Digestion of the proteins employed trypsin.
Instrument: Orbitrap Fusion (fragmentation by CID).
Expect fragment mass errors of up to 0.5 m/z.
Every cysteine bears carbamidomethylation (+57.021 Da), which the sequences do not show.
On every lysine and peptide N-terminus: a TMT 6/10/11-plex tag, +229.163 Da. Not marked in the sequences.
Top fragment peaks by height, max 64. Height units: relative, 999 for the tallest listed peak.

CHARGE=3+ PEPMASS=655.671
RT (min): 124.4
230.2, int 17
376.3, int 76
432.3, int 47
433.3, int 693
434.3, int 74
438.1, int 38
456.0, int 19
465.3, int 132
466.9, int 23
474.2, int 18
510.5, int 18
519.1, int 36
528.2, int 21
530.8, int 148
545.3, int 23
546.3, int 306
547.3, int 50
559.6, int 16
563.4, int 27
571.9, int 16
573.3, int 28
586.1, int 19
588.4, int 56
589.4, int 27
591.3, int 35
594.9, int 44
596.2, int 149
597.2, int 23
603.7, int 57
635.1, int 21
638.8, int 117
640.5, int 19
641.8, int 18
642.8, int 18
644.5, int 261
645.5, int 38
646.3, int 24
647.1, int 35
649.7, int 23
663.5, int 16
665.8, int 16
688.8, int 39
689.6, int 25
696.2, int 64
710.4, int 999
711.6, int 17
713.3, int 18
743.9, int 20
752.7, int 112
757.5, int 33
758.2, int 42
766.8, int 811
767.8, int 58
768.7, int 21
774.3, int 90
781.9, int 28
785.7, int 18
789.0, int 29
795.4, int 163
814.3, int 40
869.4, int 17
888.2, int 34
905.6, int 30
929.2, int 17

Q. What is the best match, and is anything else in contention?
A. AHGFGDDMMDLLGK
Posterior probability: 99%

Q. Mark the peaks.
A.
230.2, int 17 [n/a]
376.3, int 76 [y1]
432.3, int 47 [n/a]
433.3, int 693 [y2]
434.3, int 74 [y2 isotope]
438.1, int 38 [b2]
456.0, int 19 [n/a]
465.3, int 132 [b7^2]
466.9, int 23 [n/a]
474.2, int 18 [n/a]
510.5, int 18 [n/a]
519.1, int 36 [n/a]
528.2, int 21 [n/a]
530.8, int 148 [b8^2]
545.3, int 23 [n/a]
546.3, int 306 [y3]
547.3, int 50 [y3 isotope]
559.6, int 16 [n/a]
563.4, int 27 [n/a]
571.9, int 16 [n/a]
573.3, int 28 [n/a]
586.1, int 19 [n/a]
588.4, int 56 [n/a]
589.4, int 27 [n/a]
591.3, int 35 [n/a]
594.9, int 44 [n/a]
596.2, int 149 [b9^2]
597.2, int 23 [n/a]
603.7, int 57 [n/a]
635.1, int 21 [n/a]
638.8, int 117 [n/a]
640.5, int 19 [n/a]
641.8, int 18 [n/a]
642.8, int 18 [n/a]
644.5, int 261 [b10-H2O^2]
645.5, int 38 [n/a]
646.3, int 24 [n/a]
647.1, int 35 [n/a]
649.7, int 23 [n/a]
663.5, int 16 [n/a]
665.8, int 16 [n/a]
688.8, int 39 [n/a]
689.6, int 25 [n/a]
696.2, int 64 [n/a]
710.4, int 999 [b11^2]
711.6, int 17 [n/a]
713.3, int 18 [n/a]
743.9, int 20 [n/a]
752.7, int 112 [n/a]
757.5, int 33 [n/a]
758.2, int 42 [n/a]
766.8, int 811 [b12^2]
767.8, int 58 [n/a]
768.7, int 21 [n/a]
774.3, int 90 [y5]
781.9, int 28 [n/a]
785.7, int 18 [n/a]
789.0, int 29 [n/a]
795.4, int 163 [b13^2]
814.3, int 40 [b6]
869.4, int 17 [n/a]
888.2, int 34 [n/a]
905.6, int 30 [y6]
929.2, int 17 [n/a]